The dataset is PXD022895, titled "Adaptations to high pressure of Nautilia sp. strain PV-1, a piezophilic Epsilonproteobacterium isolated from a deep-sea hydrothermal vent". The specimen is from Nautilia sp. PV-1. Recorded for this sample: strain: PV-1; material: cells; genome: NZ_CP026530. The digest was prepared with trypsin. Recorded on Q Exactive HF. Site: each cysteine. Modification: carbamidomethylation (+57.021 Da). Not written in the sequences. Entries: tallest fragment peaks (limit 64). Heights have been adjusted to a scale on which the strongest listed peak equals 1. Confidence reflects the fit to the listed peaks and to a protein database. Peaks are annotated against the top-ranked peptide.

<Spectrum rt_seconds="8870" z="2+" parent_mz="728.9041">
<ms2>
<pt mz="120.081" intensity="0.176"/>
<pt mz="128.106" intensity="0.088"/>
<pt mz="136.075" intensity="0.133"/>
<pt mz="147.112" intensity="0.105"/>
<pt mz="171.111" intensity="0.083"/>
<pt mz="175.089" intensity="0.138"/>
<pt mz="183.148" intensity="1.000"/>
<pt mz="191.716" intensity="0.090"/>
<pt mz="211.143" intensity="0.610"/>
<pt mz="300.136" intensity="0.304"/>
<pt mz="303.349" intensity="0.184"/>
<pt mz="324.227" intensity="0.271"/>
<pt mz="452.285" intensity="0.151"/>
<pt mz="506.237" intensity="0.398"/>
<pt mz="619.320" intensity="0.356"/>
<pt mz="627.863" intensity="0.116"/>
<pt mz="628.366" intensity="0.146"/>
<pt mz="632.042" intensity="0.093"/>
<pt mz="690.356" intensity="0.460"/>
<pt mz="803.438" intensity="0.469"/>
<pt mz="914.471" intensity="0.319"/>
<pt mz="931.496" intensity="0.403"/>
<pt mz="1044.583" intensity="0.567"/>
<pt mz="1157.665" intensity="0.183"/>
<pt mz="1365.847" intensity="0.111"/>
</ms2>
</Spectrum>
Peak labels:
m/z 147.112: y1
m/z 506.237: y5
m/z 619.320: y6
m/z 690.356: y7
m/z 803.438: y8
m/z 931.496: y9
m/z 1044.583: y10
m/z 1157.665: y11
m/z 627.863: y12^2+
m/z 300.136: b3
m/z 914.471: y9-17
m/z 175.089: a2
m/z 171.111: LG internal
m/z 183.148: PI-28 internal
m/z 211.143: PI internal
m/z 324.227: PIL internal
m/z 452.285: PILQ internal
m/z 628.366: y12^2+ isotope
Proposed sequence: MAPILQLALGNMGK
Conf.: 0.99
PTMs: none; Formula: C64H113N17O17S2; Calculated mass: 1455.7942 Da; Error: -0.4 ppm; Matched intensity: 87%; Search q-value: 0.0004; Protein: Formate dehydrogenase subunit A (NAMH_1307, B9L5R2); Residues: 156-169; Order not fixed by the main ion series: M1-A2, G10-G13